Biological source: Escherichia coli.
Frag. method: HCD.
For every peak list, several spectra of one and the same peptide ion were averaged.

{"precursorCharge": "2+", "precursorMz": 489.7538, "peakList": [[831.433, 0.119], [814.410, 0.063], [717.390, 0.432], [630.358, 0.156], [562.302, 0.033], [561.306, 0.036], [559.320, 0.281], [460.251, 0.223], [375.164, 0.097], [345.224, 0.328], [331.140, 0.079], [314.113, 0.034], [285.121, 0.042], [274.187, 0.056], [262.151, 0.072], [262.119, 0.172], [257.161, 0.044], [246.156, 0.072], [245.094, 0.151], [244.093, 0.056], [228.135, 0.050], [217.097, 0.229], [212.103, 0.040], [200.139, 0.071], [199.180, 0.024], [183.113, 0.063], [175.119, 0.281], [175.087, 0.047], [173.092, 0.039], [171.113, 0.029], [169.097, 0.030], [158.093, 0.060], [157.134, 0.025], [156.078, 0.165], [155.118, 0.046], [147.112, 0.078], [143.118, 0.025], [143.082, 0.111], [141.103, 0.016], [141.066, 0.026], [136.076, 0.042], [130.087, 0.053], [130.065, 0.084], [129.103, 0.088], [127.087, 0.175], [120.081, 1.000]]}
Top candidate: FNSAVDAVR (99%)
Molecular formula: C42H67N13O14; Theoretical neutral mass: 977.4930 Da; Organism: Escherichia coli
Fragment assignments:
* 120.081 = imm(F)
* 717.390 = y7
* 345.224 = y3
* 559.320 = y5
* 175.119 = y1
* 460.251 = y4
* 262.119 = b2
* 630.358 = y6
* 245.094 = b2-NH3
* 831.433 = y8
* 331.140 = b3-H2O
* 814.410 = y8-NH3
* 158.093 = y1-NH3
* 274.187 = y2
* 257.161 = y2-NH3
* 171.113 = int(AV)
* 143.118 = int(AV-CO)